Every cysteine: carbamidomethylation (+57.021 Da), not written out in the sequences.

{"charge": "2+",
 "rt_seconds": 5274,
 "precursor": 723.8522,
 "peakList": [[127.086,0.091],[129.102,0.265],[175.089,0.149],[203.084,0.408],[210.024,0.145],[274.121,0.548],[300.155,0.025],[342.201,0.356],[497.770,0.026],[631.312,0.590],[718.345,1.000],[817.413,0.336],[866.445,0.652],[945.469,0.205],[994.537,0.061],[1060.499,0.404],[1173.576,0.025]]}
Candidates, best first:
* AMALDQVSPGNTSR: 99%
Modifications: none | Chemical formula: C58H99N19O22S | Backbone bonds with an ion: 7 of 13 | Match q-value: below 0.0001 | Organism: Pseudomonas putida | Observed mass: 1445.690 Da | Order not shown by the fragments: A1-M2, P9-R14
Assignments: [(631.312, "y6"), (718.345, "y7 +S"), (817.413, "y8 +V"), (945.469, "y9 +Q"), (1060.499, "y10 +D"), (1173.576, "y11 +L"), (203.084, "b2 +AM"), (274.121, "b3 +A"), (175.089, "a2"), (300.155, "int(ALD)")]

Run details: Organism: Pseudomonas putida KT2440. Sample details: strain: PaW85 (KT2440 isogenic); material: whole cells; genotype: rluA deletion; medium: M9 glucose + casamino acids; time: mid-log phase. Protein digestion was performed with trypsin. The peptides were measured on LTQ Orbitrap XL.